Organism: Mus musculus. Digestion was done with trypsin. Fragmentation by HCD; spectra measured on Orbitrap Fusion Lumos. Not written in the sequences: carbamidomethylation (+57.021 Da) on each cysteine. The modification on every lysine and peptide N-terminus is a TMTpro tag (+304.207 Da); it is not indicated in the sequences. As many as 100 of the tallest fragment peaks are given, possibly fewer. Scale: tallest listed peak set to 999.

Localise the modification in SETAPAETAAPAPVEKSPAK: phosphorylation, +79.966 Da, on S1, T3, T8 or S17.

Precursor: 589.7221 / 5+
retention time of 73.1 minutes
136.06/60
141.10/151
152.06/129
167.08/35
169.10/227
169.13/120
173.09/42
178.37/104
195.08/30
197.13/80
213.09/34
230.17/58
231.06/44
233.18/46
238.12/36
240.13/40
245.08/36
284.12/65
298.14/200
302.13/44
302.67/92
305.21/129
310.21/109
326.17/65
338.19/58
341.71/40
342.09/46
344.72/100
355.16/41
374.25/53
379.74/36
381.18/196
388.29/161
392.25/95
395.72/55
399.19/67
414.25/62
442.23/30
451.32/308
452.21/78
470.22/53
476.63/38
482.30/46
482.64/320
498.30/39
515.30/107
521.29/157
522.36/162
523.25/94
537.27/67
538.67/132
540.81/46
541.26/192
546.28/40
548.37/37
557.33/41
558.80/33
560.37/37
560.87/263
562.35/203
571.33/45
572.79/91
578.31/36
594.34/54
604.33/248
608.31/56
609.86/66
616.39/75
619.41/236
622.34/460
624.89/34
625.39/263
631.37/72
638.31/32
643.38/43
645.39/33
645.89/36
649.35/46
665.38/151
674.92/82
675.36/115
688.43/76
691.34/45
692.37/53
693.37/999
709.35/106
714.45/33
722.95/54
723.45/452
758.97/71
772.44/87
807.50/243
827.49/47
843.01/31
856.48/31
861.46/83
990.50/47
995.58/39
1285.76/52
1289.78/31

Supporting ion data: y8+++ at 515.30, y5++ at 609.86 and y8++ at 772.44. Fit: S17, not T8. It is S17, and not T3, that fits y8+++ at 515.30, b3 at 622.34 and b4 at 693.37. b2 at 521.29, b3 at 622.34 and b4 at 693.37 can be matched with the modification on S17, but not with it on S1. S17 carries the modification: SETAPAETAAPAPVEKS[Phospho]PAK.

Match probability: 99%
Fragment matches: 451.32 is y1 +K, 522.36 is y2 +A, 619.41 is y3 +P, 310.21 is y3++, 609.86 is y5++ +KS[Phospho], 772.44 is y8++ +PVE, 515.30 is y8+++, 856.48 is y10++ +PA, 571.33 is y10+++, 392.25 is b1 +S, 521.29 is b2 +E, 622.34 is b3 +T, 693.37 is b4 +A, 861.46 is b6 +PA, 990.50 is b7 +E, 688.43 is y4-H3PO4, 344.72 is y4-H3PO4++, 560.87 is y5-H3PO4++, 625.39 is y6-H3PO4++, 665.38 is y6-H2O++, 674.92 is y7-H3PO4++, 723.45 is y8-H3PO4++, 758.97 is y9-H3PO4++, 807.50 is y10-H3PO4++, 843.01 is y11-H3PO4++, 604.33 is b3-H2O, 675.36 is b4-H2O, 594.34 is a3, 141.10 is int AP-CO, 169.10 is int AP, 169.13 is int PV-CO, 173.09 is int TA, 197.13 is int PV, 240.13 is int APA, 284.12 is int ETA-H2O, 298.14 is int PAE, 302.13 is int ETA, 326.17 is int PVE, 399.19 is int ETAP, 470.22 is int PAETA, 541.26 is int PAETAA, 562.35 is int EK, 305.21 is intact tag